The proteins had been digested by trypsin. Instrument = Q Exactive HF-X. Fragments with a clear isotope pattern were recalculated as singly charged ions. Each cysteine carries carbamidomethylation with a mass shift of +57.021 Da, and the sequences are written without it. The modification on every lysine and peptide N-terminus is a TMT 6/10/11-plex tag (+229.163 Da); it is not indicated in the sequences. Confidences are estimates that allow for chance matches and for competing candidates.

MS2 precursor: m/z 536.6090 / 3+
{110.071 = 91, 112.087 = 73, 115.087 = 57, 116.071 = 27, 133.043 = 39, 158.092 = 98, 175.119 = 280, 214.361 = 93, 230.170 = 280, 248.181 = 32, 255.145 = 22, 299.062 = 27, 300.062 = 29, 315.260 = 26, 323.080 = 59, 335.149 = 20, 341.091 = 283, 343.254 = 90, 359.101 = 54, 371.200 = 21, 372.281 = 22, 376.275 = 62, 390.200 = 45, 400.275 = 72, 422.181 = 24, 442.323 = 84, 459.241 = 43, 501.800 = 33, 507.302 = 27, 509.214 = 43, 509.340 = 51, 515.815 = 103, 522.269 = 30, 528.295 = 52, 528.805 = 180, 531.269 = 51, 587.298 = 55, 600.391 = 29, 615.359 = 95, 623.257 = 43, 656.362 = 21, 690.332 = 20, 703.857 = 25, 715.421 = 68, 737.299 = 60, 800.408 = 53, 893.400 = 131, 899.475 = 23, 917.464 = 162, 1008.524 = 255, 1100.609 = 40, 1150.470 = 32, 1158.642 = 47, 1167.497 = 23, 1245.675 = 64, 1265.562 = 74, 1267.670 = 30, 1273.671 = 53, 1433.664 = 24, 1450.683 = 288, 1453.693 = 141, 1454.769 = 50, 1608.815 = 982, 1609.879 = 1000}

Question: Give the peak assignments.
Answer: 175.119 y1 +R, 335.149 y2 +C, 422.181 y3 +S, 509.214 y4 +S, 623.257 y5 +N, 737.299 y6 +N, 893.400 y7 +R, 1265.562 y11, 343.254 b1 +L, 442.323 b2 +V, 600.391 b4 +TG, 715.421 b5 +D, 1273.671 b10, 158.092 y1-NH3, 315.260 a1, 1245.675 a10, 112.087 imm R-NH3, 133.043 imm C(cam), 230.170 whole tag

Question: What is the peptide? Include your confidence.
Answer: LVTGDRNNSSCR [99%]

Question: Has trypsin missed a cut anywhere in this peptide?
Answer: Count: 1. Location: after R6.

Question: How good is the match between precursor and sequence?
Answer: The m/z calculates to 536.6089, so the error is +0.2 ppm.